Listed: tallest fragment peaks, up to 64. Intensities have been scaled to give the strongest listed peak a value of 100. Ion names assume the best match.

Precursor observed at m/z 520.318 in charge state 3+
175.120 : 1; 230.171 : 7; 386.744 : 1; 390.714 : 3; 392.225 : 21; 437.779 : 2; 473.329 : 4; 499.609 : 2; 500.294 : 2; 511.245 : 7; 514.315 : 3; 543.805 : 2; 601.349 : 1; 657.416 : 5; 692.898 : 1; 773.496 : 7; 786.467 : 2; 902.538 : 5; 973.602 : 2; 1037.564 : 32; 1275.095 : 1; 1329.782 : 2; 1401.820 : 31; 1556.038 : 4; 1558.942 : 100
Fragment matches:
  473.33 y2 +PK(tmt)
  657.42 y4 +PS
  786.47 y5 +E
  773.50 b3 +(tmt)-AK(tmt)D
  902.54 b4 +E
  500.29 b5²⁺ +P
  514.32 parent-H2O³⁺
  1558.94 parent
  230.17 whole tag
Proposed sequence: (tmt)-AK(tmt)DEPSPK(tmt) [fairly confident]
Calculated mass: 1557.9335 Da
Intensity explained: 54%
Backbone bonds with an ion: 4 of 7
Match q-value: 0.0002
Measured neutral mass: 1557.932 Da

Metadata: Sample organism: Mus musculus. Recorded for this sample: material: brain myelin; mixed conditions: wild type and FA2H knockout at 6, 13 and 17 months. Cleaved with trypsin. Instrument = LTQ Orbitrap Velos. Charge deconvolution was applied to those fragments whose charge was readable.